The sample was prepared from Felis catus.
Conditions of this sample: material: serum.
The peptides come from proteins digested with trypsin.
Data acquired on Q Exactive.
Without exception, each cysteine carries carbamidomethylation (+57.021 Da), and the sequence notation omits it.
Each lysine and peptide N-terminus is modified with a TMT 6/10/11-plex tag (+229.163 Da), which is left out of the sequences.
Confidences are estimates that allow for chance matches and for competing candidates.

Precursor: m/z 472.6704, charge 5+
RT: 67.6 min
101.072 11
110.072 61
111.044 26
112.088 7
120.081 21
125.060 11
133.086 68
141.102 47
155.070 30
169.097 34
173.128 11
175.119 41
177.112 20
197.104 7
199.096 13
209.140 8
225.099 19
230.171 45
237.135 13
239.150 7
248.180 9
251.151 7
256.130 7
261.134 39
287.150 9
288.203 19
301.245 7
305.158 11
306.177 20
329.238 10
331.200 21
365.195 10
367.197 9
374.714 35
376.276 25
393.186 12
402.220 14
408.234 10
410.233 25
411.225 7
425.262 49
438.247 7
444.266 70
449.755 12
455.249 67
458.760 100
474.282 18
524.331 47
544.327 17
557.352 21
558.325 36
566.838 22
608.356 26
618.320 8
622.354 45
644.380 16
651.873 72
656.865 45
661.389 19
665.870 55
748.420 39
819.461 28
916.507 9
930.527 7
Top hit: VDLSFRPAQSLPASHVHLR
Match confidence: 99%
Other candidates: none found
Mass error: +1.4 ppm | Intensity explained: 67% | Bond coverage: 16 of 18 | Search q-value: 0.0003 | Species: Felis catus | Residues whose order the peaks leave open: F5-R6, P7-A8
Fragment assignments:
175.12,y_1
288.20,y_2
425.26,y_3
524.33,y_4
661.39,y_5
331.20,y_5^2
748.42,y_6
374.71,y_6^2
819.46,y_7
410.23,y_7^2
916.51,y_8
458.76,y_8^2
306.18,y_8^3
329.24,b_1
444.27,b_2
557.35,b_3
644.38,b_4
474.28,b_6^2
558.33,b_8^2
622.35,b_9^2
665.87,b_10^2
408.23,y_3-NH3
449.76,y_8-H2O^2
930.53,b_6-NH3
656.87,b_10-H2O^2
301.25,a_1
141.10,PA-CO internal
169.10,PA internal
197.10,SH-CO internal
209.14,HV-CO internal
225.10,SH internal
237.14,HV internal
251.15,HL internal
256.13,PAS internal
393.19,PASH internal
101.07,imm. Q
110.07,imm. H
112.09,imm. R-NH3
120.08,imm. F
230.17,cleaved tag